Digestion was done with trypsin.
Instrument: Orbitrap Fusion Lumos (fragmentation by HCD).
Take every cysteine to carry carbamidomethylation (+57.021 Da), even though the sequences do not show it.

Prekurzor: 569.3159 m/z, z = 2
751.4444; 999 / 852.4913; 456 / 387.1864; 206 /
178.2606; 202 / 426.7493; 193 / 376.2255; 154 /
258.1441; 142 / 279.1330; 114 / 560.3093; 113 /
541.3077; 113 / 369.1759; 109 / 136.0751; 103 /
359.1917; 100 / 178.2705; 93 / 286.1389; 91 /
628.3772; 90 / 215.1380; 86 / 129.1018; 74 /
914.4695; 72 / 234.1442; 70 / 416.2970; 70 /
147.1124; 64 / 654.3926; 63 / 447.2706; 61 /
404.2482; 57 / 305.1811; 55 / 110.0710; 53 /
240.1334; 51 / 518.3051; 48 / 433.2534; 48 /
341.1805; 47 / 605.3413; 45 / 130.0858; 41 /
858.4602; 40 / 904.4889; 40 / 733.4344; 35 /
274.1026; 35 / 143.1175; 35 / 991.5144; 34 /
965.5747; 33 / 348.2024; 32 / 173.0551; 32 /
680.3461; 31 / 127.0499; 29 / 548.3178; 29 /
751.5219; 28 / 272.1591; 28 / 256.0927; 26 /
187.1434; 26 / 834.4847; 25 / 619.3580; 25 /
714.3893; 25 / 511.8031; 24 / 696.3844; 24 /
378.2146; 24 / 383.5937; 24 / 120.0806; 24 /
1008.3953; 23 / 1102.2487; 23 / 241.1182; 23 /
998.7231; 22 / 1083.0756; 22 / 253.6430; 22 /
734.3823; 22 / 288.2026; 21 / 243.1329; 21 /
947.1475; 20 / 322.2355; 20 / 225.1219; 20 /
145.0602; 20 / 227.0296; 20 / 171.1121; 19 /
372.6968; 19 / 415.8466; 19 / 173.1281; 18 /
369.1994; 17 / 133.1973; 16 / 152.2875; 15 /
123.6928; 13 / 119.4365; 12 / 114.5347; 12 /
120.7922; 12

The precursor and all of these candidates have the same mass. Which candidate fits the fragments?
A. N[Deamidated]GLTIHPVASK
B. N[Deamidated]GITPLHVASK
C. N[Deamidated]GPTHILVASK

B. The counts of b and y ions that match are 16 for A, 18 for B and 10 for C.

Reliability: almost certain, 99%
Ions assigned: 147.1124 (y1), 234.1442 (y2), 305.1811 (y3), 404.2482 (y4), 541.3077 (y5), 654.3926 (y6), 751.4444 (y7), 376.2255 (y7++), 852.4913 (y8), 426.7493 (y8++), 965.5747 (y9), 511.8031 (y10++), 173.0551 (b2), 286.1389 (b3), 387.1864 (b4), 734.3823 (b7), 904.4889 (b9), 991.5144 (b10), 129.1018 (y1-H2O), 130.0858 (y1-NH3), 733.4344 (y7-H2O), 834.4847 (y8-H2O), 369.1759 (b4-H2O), 145.0602 (a2), 258.1441 (a3), 359.1917 (a4), 560.3093 (precursor-H2O++), 143.1175 (internal GI-CO), 171.1121 (internal GI), 187.1434 (internal IT-CO), 215.1380 (internal IT), 272.1591 (internal GIT), 348.2024 (internal PLH), 447.2706 (internal PLHV), 518.3051 (internal PLHVA), 605.3413 (internal PLHVAS), 110.0710 (H immonium)